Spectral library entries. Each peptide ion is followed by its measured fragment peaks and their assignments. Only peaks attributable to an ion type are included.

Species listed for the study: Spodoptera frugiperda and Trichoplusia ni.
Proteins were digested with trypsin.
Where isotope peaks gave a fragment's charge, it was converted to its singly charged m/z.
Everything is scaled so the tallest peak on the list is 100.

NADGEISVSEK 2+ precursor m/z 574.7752
129.102 → 100 <y1-H2O>
130.086 → 41 <y1-NH3>
147.113 → 87 <y1>
158.092 → 95 <a2>
169.061 → 12 <b2-NH3>
186.087 → 38 <b2>
258.144 → 17 <y2-H2O>
276.155 → 15 <y2>
363.187 → 38 <y3>
549.290 → 38 <y5>
662.370 → 17 <y6>
848.436 → 26 <y8>
963.463 → 51 <y9>
Reliability: 99%

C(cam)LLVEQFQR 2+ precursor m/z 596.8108
120.081 → 15 <Imm-F>
133.043 → 17 <a1>
158.092 → 4 <y1-NH3>
175.119 → 22 <y1>
185.165 → 25 <int(LV-CO)>
213.160 → 15 <int(LV)>
246.127 → 100 <a2>
258.106 → 4 <int(EQ)>
274.123 → 45 <b2>
286.151 → 5 <y2-NH3>
303.178 → 4 <y2>
357.175 → 3 <int(VEQ)>
369.197 → 4 <b3-H2O>
387.206 → 21 <b3>
433.221 → 5 <y3-NH3>
450.245 → 5 <y3>
561.277 → 3 <y4-NH3>
578.302 → 16 <y4>
689.338 → 3 <y5-H2O>
690.326 → 2 <y5-NH3>
707.347 → 28 <y5>
806.415 → 35 <y6>
919.499 → 45 <y7>
1032.584 → 3 <y8>
Reliability: 99%

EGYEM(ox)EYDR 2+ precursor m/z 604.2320
136.076 → 100 <Imm-Y>
158.092 → 7 <y1-NH3>
159.077 → 13 <a2>
169.061 → 8 <b2-H2O>
175.119 → 59 <y1>
187.072 → 6 <b2>
290.146 → 14 <y2>
453.210 → 18 <y3>
564.241 → 8 <y4-H2O>
582.253 → 25 <y4>
665.289 → 26 <y5-CH4SO>
729.289 → 10 <y5>
794.329 → 20 <y6-CH4SO>
840.320 → 5 <y6-H2O>
858.328 → 9 <y6>
957.393 → 5 <y7-CH4SO>
Reliability: 99%

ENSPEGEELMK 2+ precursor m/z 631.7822
129.102 → 53 <y1-H2O>
130.087 → 28 <y1-NH3>
147.113 → 56 <y1>
226.082 → 65 <b2-H2O>
244.093 → 28 <b2>
278.153 → 24 <y2>
313.113 → 13 <b3-H2O>
391.238 → 12 <y3>
655.296 → 14 <int(PEGEEL)>
706.345 → 47 <y6>
817.376 → 12 <y7-H2O>
835.388 → 32 <y7>
932.440 → 100 <y8>
1019.474 → 27 <y9>
Reliability: 99%

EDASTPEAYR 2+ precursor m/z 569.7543
131.082 → 4 <int(AS-CO)>
136.076 → 11 <Imm-Y>
141.066 → 5 <int(AS-H2O)>
158.092 → 5 <y1-NH3>
159.077 → 5 <int(AS)>
161.092 → 4 <int(ST-CO)>
171.077 → 19 <int(ST-H2O)>
175.119 → 26 <y1>
189.087 → 5 <int(ST)>
199.108 → 4 <int(TP)>
217.082 → 12 <a2>
227.066 → 16 <b2-H2O>
227.101 → 6 <int(PE)>
245.077 → 21 <b2>
298.103 → 8 <b3-H2O>
298.140 → 8 <int(PEA)>
316.114 → 4 <b3>
338.183 → 5 <y2>
385.136 → 5 <b4-H2O>
409.220 → 19 <y3>
538.263 → 10 <y4>
618.290 → 7 <y5-NH3>
635.315 → 100 <y5>
718.351 → 3 <y6-H2O>
736.363 → 17 <y6>
823.394 → 21 <y7>
894.431 → 17 <y8>
Reliability: 99%

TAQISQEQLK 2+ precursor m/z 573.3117
129.102 → 14 <y1-H2O>
130.086 → 12 <y1-NH3>
145.097 → 100 <a2>
147.113 → 21 <y1>
173.092 → 53 <b2>
198.087 → 4 <int(SQ-H2O)>
200.103 → 18 <int(AQ)>
214.155 → 24 <int(QI-CO)>
216.098 → 24 <int(SQ)>
240.098 → 5 <int(QE-H2O)>
242.150 → 8 <int(QI)>
258.109 → 13 <int(QE)>
260.197 → 16 <y2>
283.141 → 4 <b3-H2O>
301.151 → 38 <b3>
311.171 → 6 <int(QIS-H2O)>
329.182 → 5 <int(QIS)>
345.140 → 14 <int(SQE)>
370.246 → 8 <y3-H2O>
371.230 → 13 <y3-NH3>
386.166 → 6 <int(QEQ)>
388.256 → 15 <y3>
414.237 → 4 <b4>
458.225 → 4 <int(ISQE)>
473.199 → 15 <int(SQEQ)>
499.289 → 9 <y4-H2O>
517.298 → 23 <y4>
627.348 → 4 <y5-H2O>
628.330 → 11 <y5-NH3>
645.356 → 11 <y5>
715.363 → 13 <y6-NH3>
732.388 → 95 <y6>
845.472 → 49 <y7>
955.521 → 40 <y8-H2O>
956.505 → 22 <y8-NH3>
973.531 → 11 <y8>
Reliability: 99%